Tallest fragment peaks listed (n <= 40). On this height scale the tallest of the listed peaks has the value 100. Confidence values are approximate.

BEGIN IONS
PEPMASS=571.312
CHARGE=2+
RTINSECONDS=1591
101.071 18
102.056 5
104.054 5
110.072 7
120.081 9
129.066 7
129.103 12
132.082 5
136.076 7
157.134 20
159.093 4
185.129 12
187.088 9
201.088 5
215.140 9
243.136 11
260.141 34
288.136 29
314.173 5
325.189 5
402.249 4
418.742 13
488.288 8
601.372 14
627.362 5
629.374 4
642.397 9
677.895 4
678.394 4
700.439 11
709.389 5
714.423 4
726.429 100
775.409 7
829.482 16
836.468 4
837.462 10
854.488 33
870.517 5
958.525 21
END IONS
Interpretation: TWQPNLQRV, 99%
PTMs: none
Molecular formula: C51H80N16O14
Explained intensity: 48%
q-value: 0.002
From protein: Large ribosomal subunit protein bL28 (rpmB, A0A1M6KG55)
Observed mass: 1140.609 Da
Termini: one end was not made by the enzyme
Annotated peaks:
y3: 402.249
y5: 629.374
y6: 726.429
y7: 854.488
b2: 288.136
y7-NH3: 837.462
a2: 260.141
PNL internal: 325.189
immonium Q: 101.071
immonium W: 159.093

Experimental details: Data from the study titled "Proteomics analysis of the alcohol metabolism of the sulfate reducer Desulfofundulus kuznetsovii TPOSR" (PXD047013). This sample is of Desulfofundulus sp. TPOSR origin. Conditions of this sample: strain: TPOSR (DSM 110707); genome: GCF_011393055.1; material: cells; treatment: lactate (20 mM) as electron donor; time: mid-exponential phase. Proteins were proteolysed with trypsin. Acquisition: HCD on Orbitrap Exploris 480.